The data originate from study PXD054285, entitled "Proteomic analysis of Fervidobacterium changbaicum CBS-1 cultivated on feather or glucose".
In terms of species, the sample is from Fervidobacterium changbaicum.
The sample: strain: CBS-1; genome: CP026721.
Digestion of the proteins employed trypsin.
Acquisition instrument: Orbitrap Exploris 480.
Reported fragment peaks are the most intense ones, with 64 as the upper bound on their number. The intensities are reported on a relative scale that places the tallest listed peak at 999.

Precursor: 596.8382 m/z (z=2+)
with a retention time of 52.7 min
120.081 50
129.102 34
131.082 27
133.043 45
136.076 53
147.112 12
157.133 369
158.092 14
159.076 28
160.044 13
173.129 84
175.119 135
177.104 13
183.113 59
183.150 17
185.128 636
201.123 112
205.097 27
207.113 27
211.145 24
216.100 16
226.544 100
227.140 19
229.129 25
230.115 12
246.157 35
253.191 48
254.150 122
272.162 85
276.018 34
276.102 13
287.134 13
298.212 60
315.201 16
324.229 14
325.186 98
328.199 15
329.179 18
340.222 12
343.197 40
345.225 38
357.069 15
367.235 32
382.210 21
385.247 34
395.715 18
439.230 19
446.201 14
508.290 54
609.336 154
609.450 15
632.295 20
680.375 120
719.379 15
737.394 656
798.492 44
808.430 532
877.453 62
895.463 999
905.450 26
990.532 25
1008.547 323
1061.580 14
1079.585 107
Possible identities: {"LALSAGATYVAR": 0.99}
Mods: none; Formula: C53H89N15O16; Monoisotopic mass: 1191.6612 Da; Bonds covered: 11 of 11; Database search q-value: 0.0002; Observed mass: 1191.662 Da
Ions assigned:
y9	895.463
y7	737.394
b2	185.128
y8	808.430
a2	157.133
y10	1008.547
y5	609.336
y1	175.119
int. ALS-H2O	254.150
y6	680.375
int. LS	201.123
y11	1079.585
int. ALS	272.162
int. LS-CO	173.129
y9-H2O	877.453
b3	298.212
int. LS-H2O	183.113
y4	508.290
immonium Y	136.076
int. ALSA	343.197
y3	345.225
y2	246.157
b4	385.247
b4-H2O	367.235
int. SA	159.076
int. SA-CO	131.082
y10-H2O	990.532
y2-NH3	229.129
y9-H2O^2	439.230
int. LSAG	329.179
y8-H2O^2	395.715
int. SAG	216.100
y3-NH3	328.199
y7-H2O	719.379
y11-H2O	1061.580
y1-NH3	158.092
int. SAGA	287.134
int. GAT	230.115